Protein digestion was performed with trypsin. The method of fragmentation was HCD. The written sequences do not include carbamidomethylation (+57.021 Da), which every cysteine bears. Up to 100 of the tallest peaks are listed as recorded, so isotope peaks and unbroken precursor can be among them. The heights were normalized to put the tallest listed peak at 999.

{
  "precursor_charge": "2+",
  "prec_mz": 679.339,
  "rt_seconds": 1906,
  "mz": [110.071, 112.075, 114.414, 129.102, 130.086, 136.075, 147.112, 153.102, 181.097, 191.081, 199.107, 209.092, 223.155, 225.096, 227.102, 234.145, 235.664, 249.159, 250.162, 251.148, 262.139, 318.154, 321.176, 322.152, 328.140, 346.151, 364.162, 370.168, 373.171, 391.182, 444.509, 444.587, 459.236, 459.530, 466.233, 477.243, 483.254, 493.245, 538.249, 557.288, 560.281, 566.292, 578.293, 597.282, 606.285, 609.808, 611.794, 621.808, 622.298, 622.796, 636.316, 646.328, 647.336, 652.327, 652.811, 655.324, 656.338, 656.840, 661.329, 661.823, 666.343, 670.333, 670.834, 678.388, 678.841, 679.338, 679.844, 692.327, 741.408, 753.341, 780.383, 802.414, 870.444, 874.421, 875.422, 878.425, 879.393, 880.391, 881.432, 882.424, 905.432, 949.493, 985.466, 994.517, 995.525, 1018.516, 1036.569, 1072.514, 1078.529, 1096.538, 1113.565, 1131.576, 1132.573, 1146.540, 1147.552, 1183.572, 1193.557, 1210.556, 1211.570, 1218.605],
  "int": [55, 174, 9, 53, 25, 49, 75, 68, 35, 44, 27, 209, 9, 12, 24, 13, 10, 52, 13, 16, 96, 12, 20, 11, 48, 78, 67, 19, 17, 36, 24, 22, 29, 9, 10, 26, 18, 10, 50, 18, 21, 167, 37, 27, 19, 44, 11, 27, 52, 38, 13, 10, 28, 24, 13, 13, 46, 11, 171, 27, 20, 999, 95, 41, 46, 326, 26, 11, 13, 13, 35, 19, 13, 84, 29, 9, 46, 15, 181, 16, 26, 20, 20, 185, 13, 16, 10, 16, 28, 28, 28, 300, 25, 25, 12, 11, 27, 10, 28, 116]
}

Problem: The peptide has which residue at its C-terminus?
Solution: Lysine [K].

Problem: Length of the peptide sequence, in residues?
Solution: It contains 11 residues.

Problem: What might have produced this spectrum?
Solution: [Acetyl]-PSHLTNKFEDK
Confidence: almost certain, 99%

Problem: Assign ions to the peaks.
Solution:
- immonium H, 110.071
- a1+, 112.075
- y1-H2O+, 129.102
- y1-NH3+, 130.086
- y1+, 147.112
- a2+, 199.107
- b2-H2O+, 209.092
- int. HL-CO, 223.155
- int. SH, 225.096
- b2+, 227.102
- int. HL, 251.148
- y2+, 262.139
- b3-H2O+, 346.151
- b3+, 364.162
- y3-H2O+, 373.171
- y3+, 391.182
- b4-H2O+, 459.236
- b4+, 477.243
- y4+, 538.249
- y9-H2O++, 557.288
- b5-H2O+, 560.281
- y9++, 566.292
- b5+, 578.293
- b10-H2O++, 597.282
- b10++, 606.285
- y10++, 609.808
- y5+, 666.343
- precursor-H2O++, 670.333
- precursor-H2O++ isotope, 670.834
- precursor++, 679.338
- precursor++ isotope, 679.844
- y6+, 780.383
- b7-H2O+, 802.414
- y7+, 881.432
- b8-H2O+, 949.493
- y8+, 994.517
- y8+ isotope, 995.525
- b9-H2O+, 1078.529
- b9+, 1096.538
- y9-H2O+, 1113.565
- y9+, 1131.576
- y9+ isotope, 1132.573
- a10+, 1183.572
- b10-H2O+, 1193.557
- b10+, 1211.570
- y10+, 1218.605

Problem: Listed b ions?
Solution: b2, b3, b4, b5, b9 and b10.

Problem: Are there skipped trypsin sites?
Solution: Yes, 1: after K7.